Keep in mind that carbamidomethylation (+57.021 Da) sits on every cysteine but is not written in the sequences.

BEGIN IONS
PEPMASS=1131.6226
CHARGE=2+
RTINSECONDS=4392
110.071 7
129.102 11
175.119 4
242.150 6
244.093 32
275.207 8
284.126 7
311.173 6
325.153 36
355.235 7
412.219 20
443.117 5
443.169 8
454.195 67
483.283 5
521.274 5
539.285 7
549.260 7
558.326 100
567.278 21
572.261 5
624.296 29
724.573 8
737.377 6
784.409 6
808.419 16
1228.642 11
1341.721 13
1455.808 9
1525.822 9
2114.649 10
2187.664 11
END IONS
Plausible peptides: {"[-17.0265]-QVNEIGIAIIGQTGDLVPADKK": 0.90}
Modifications: cyclisation to pyroglutamate on the N-terminus | Formula: C100H168N26O33 | Theoretical neutral mass: 2261.2267 Da | Backbone bonds with an ion: 10 of 21 | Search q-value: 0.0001 | Protein match: thymidine phosphorylase (FUT82_12420, A0AAE6IV10) | Position in protein: 142-163 | Order taken from the database: Q1-N3, G11-V17, P18-D20
Labelled peaks: 129.102 -> y1-H2O, 242.150 -> int(GIA), 244.093 -> int(NE), 275.207 -> y2, 284.126 -> int(PAD), 325.153 -> b3, 355.235 -> int(IGIA), 412.219 -> int(PADK), 454.195 -> b4, 539.285 -> a5, 549.260 -> b5-H2O, 558.326 -> y5, 567.278 -> b5, 624.296 -> b6, 737.377 -> b7, 808.419 -> b8, 1228.642 -> y12, 1341.721 -> y13

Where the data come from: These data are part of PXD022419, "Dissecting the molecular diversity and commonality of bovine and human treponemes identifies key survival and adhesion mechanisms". Experimental condition: material: cell pellet. Peptides were produced with trypsin as the protease. The data come from Q Exactive.